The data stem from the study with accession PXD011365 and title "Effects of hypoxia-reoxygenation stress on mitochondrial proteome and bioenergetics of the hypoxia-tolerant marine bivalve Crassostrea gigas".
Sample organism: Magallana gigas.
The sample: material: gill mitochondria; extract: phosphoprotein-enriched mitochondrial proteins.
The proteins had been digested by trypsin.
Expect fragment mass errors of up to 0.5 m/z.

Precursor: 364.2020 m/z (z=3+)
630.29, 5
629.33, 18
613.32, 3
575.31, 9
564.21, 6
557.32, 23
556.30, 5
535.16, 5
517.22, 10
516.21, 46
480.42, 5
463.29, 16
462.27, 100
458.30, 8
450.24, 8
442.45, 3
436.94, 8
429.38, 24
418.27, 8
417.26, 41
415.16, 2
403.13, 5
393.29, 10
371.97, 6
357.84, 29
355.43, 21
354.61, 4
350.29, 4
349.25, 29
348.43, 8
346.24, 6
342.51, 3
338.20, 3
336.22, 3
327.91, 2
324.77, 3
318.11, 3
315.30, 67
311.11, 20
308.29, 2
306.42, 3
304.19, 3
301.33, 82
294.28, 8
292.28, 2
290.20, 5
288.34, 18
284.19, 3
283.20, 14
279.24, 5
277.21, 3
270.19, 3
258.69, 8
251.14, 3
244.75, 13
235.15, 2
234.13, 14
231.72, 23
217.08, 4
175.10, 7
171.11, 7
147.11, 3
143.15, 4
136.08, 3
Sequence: MRDILLDSK (almost certain)
PTMs: none
Theoretical neutral mass: 1089.5852 Da
Matched intensity: 52%
Bonds covered: 6 of 8
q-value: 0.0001
Order not shown by the fragments: M1-D3
Matched peaks:
630.29, 5 = b5 isotope
629.33, 18 = b5
613.32, 3 = ?
575.31, 9 = y5
564.21, 6 = ?
557.32, 23 = y5-H2O
556.30, 5 = ?
535.16, 5 = ?
517.22, 10 = b4 isotope
516.21, 46 = b4
480.42, 5 = ?
463.29, 16 = y4 isotope
462.27, 100 = y4
458.30, 8 = ?
450.24, 8 = ?
442.45, 3 = ?
436.94, 8 = ?
429.38, 24 = b7 2+
418.27, 8 = ?
417.26, 41 = ?
415.16, 2 = ?
403.13, 5 = b3
393.29, 10 = y7-H2O 2+
371.97, 6 = ?
357.84, 29 = ?
355.43, 21 = ?
354.61, 4 = ?
350.29, 4 = y3 isotope
349.25, 29 = y3
348.43, 8 = ?
346.24, 6 = ?
342.51, 3 = ?
338.20, 3 = ?
336.22, 3 = ?
327.91, 2 = ?
324.77, 3 = ?
318.11, 3 = ?
315.30, 67 = b5 2+
311.11, 20 = ?
308.29, 2 = ?
306.42, 3 = ?
304.19, 3 = ?
301.33, 82 = ?
294.28, 8 = ?
292.28, 2 = ?
290.20, 5 = ?
288.34, 18 = y5 2+
284.19, 3 = ?
283.20, 14 = ?
279.24, 5 = ?
277.21, 3 = ?
270.19, 3 = ?
258.69, 8 = ?
251.14, 3 = ?
244.75, 13 = ?
235.15, 2 = ?
234.13, 14 = y2
231.72, 23 = y4 2+
217.08, 4 = ?
175.10, 7 = ?
171.11, 7 = ?
147.11, 3 = y1
143.15, 4 = ?
136.08, 3 = ?